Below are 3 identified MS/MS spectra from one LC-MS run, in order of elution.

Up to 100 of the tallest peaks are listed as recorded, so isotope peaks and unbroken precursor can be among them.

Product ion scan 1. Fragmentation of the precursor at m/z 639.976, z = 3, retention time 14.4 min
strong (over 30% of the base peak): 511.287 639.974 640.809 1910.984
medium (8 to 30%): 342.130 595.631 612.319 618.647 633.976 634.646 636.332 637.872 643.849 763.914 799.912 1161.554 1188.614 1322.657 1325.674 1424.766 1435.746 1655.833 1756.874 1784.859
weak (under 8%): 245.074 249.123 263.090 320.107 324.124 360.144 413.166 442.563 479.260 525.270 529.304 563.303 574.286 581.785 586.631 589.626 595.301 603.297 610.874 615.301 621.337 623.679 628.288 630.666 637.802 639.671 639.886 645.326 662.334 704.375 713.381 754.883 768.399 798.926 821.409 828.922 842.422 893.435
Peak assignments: 263.090 y2 +ED | 320.107 y3 +G | 821.409 y13(2+) | 1322.657 b10 | 1435.746 b11 +I | 799.912 b12(2+) +Y | 1655.833 b13 +G | 1784.859 b14 +E | 245.074 y2-H2O | 595.301 b9-H2O(2+) | 249.123 a2 | 1756.874 a14 | 618.647 precursor-CH4SO(3+) | 633.976 precursor-H2O(3+) | 639.974 precursor(3+)
Top candidate: FEEM(ox)KRKKNDIYGED, high

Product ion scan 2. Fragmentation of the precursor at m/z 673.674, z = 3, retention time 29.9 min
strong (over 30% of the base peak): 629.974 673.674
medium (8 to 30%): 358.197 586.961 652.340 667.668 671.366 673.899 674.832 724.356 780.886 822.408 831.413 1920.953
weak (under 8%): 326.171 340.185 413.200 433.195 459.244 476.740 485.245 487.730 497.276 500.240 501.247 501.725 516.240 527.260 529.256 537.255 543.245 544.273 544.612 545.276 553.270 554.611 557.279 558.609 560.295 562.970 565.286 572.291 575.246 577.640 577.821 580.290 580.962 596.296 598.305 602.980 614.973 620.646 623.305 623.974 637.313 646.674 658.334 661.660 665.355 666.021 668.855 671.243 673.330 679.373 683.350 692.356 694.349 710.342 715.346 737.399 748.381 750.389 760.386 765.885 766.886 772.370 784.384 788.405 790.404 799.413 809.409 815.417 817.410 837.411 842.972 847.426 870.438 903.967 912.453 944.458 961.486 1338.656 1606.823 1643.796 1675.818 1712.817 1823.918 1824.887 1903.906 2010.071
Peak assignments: 358.197 y3 +PEL | 459.244 y4 +T | 577.821 y10(2+) | 760.386 y13(2+) +HNN | 1606.823 y14 +S | 847.426 y15(2+) +S | 565.286 y15(3+) | 903.967 y16(2+) +L | 602.980 y16(3+) | 961.486 y17(2+) +D | 326.171 b3 +PDL | 413.200 b4 +S | 500.240 b5 +S | 637.313 b6 +H | 433.195 b8(2+) +NN | 501.725 b9(2+) +H | 575.246 b10(2+) +M(ox) | 724.356 b13(2+) +AKV | 780.886 b14(2+) +L | 831.413 b15(2+) +T | 944.458 b17(2+) +PE | 340.185 y3-H2O | 683.350 y12-NH3(2+) | 1675.818 y15-H2O | 815.417 y15-CH4SO(2+) | 1903.906 y17-H2O | 715.346 b13-H2O(2+) | 772.370 b14-NH3(2+) | 1643.796 b15-H2O | 822.408 b15-H2O(2+) | 1823.918 b17-CH4SO | 652.340 precursor-CH4SO(3+) | 667.668 precursor-H2O(3+) | 673.674 precursor(3+)
Top candidate: PDLSSHNNHM(ox)AKVLTPEL, very high

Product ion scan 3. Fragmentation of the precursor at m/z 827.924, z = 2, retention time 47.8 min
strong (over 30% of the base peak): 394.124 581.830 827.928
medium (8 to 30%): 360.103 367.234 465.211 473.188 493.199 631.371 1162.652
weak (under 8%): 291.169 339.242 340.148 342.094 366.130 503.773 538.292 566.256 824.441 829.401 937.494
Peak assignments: 291.169 y3 +SGK | 824.441 y7 | 937.494 y8 +L | 1162.652 y10 +PK | 581.830 y10(2+) | 631.371 y11(2+) +V | 394.124 b3 +DDY | 493.199 b4 +V | 366.130 a3 | 827.928 precursor(2+) | 339.242 int. PKL
Top candidate: DDYVPKLYEQLSGK, high

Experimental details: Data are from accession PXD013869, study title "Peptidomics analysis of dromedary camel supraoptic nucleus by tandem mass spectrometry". The origin of the sample is Camelus dromedarius. Seasonal peptidomics of the dromedary camel supraoptic nucleus, part of a study linking hypothalamo-neurohypophyseal system adaptation to summer dehydration. Tissue extracts from summer (n=3) and winter (n=4) animals were pooled by season, fractionated by HPLC, and peptide-containing fractions were characterized by LC-MS/MS for qualitative comparison. Supraoptic nucleus extracted in aqueous 2,5-dihydroxybenzoic acid; extracts pooled by season, fractionated on C18 HPLC (HFBA) every 2 min; selected fractions analysed by nano-LC (PepMap C18, formic acid/acetonitrile) MS/MS on Bruker Impact HD with CaptiveSpray. Recorded for this sample: run type: fraction series; material: supraoptic nucleus; setting: summer; extract: aqueous 2,5-dihydroxybenzoic acid extract, C18 HPLC fraction. Measurement was carried out with no protease digestion. The peptides were measured on impact HD.